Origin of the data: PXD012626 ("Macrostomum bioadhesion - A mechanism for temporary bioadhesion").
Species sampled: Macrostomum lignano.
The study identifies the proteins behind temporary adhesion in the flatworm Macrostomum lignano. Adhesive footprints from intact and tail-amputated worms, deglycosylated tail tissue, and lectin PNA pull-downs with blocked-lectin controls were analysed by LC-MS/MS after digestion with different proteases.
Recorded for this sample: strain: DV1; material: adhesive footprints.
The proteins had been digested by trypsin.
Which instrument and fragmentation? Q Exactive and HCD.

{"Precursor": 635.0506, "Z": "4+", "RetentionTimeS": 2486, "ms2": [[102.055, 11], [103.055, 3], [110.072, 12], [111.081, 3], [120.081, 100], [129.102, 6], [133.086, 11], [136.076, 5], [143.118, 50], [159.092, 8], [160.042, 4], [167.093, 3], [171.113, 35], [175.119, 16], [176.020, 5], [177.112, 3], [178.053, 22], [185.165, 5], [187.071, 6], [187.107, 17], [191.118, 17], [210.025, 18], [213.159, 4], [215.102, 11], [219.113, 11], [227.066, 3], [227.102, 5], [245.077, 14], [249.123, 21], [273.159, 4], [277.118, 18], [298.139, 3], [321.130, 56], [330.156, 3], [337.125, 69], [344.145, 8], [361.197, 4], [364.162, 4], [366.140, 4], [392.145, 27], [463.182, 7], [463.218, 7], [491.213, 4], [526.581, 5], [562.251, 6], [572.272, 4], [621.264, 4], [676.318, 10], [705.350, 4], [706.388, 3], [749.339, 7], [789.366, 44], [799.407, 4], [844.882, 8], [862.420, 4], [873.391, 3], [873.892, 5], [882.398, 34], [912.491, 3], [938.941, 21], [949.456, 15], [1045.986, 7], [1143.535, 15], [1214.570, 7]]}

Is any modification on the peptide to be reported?
Yes: carbamidomethylation on H14 and carbamidomethylation on C18.

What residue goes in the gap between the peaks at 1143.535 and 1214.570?
Here the gap is 71.035, a match for alanine (A) with its residue mass of 71.037.

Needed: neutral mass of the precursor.
Multiplying (m/z − 1.00728) by 4 gives a neutral mass of 2536.173 Da.

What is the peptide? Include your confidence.
VAFEDVLGEPEHAH[Carbamidomethyl]SIDC[Carbamidomethyl]LWR - 90%

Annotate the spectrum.
102.055 (immonium E), 110.072 (immonium H), 120.081 (immonium F), 143.118 (a2), 159.092 (immonium W), 171.113 (b2), 175.119 (y1), 185.165 (internal-VL-CO), 187.071 (internal-GE), 187.107 (internal-DV-CO), 191.118 (internal-AF-CO), 213.159 (internal-VL), 215.102 (internal-DV), 219.113 (internal-AF), 227.066 (internal-ED-H2O), 227.102 (internal-EP), 245.077 (internal-ED), 249.123 (internal-FE-CO), 277.118 (internal-FE), 344.145 (internal-EDV), 361.197 (y2), 364.162 (internal-PEH), 392.145 (internal-FED), 463.182 (internal-AFED), 491.213 (internal-FEDV), 526.581 (y12(3+)), 562.251 (b5), 572.272 (y8(2+)), 676.318 (y10(2+)), 749.339 (y5), 789.366 (y12(2+)), 844.882 (y13-H2O(2+)), 862.420 (y6), 873.391 (y14-H2O(2+)), 873.892 (y14-NH3(2+)), 882.398 (y14(2+)), 938.941 (y15(2+)), 949.456 (y7), 1045.986 (y17(2+)), 1143.535 (y8), 1214.570 (y9)